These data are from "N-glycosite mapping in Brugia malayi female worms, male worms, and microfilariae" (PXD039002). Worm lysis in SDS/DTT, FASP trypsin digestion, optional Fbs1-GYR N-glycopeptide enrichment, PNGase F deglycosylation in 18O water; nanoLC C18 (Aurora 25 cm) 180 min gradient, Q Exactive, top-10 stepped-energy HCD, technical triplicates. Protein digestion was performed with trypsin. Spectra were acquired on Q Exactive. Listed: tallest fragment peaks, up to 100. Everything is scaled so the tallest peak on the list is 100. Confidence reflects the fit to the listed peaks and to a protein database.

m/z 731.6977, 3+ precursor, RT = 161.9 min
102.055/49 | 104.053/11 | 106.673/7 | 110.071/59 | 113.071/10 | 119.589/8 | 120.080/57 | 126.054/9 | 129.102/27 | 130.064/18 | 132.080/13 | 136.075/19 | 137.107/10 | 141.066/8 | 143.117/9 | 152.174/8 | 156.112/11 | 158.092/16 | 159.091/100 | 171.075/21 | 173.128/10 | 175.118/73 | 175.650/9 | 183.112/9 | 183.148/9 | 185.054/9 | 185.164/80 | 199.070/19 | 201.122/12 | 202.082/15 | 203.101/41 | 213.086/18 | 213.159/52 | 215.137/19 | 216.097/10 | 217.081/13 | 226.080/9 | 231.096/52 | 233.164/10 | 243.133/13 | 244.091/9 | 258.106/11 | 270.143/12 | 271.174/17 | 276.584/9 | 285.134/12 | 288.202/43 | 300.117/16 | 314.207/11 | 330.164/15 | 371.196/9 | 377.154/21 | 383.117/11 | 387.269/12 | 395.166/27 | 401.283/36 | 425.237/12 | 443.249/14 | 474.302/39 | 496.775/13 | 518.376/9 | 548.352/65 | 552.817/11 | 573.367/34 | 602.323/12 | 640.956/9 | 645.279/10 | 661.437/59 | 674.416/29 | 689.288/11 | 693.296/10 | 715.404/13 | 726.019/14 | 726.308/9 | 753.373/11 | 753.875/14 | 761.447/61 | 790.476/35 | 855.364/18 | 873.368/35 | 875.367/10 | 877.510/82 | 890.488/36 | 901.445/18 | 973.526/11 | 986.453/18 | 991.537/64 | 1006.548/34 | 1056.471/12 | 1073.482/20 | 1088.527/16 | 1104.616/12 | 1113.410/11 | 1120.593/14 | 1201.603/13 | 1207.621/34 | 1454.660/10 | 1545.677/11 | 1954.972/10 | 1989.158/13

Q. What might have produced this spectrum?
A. EQHFTTEISNESELFILR
Confidence: very high, 99%

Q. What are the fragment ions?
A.
102.055 a1
110.071 immonium H
120.080 immonium F
158.092 y1-NH3
175.118 y1
258.106 b2
271.174 y2-NH3
288.202 y2
330.164 internal-EIS
377.154 b3-H2O
395.166 b3
401.283 y3
548.352 y4
661.437 y5
693.296 b12-H2O^2+
726.019 p-NH3^3+
790.476 y6
855.364 b7-H2O
873.368 b7
877.510 y7
986.453 b8
1006.548 y8
1073.482 b9
1120.593 y9
1207.621 y10